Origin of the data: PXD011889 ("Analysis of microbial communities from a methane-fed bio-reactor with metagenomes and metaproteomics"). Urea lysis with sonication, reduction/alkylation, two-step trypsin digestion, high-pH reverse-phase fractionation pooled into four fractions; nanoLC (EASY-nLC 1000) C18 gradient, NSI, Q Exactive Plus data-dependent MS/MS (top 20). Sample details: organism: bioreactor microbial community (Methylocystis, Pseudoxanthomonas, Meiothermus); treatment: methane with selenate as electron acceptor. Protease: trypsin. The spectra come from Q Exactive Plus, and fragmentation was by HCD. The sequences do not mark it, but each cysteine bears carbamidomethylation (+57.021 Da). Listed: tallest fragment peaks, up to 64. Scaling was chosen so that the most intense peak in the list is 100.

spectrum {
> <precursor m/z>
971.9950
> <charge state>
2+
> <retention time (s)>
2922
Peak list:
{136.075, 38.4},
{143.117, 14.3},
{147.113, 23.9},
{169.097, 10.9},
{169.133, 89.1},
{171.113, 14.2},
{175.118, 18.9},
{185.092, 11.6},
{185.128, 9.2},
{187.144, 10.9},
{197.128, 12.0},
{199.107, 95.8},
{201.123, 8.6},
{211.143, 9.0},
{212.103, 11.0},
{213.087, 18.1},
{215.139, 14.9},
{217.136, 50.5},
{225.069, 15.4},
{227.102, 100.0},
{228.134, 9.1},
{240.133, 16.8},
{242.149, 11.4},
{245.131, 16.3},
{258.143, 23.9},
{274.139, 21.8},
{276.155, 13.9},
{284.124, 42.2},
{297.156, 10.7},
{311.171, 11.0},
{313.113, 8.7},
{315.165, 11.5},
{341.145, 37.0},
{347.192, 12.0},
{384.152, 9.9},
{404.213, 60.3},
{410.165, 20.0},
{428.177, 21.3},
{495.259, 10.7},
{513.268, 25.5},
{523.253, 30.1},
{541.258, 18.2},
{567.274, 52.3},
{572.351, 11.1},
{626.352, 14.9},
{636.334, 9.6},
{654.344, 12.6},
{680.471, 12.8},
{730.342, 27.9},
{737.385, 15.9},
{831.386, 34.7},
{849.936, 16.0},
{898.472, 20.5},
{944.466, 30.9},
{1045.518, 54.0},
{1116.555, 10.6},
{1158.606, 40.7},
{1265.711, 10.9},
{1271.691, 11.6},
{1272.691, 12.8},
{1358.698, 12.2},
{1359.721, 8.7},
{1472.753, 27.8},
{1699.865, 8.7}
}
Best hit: unassigned
Precursor neutral mass: 1941.975 Da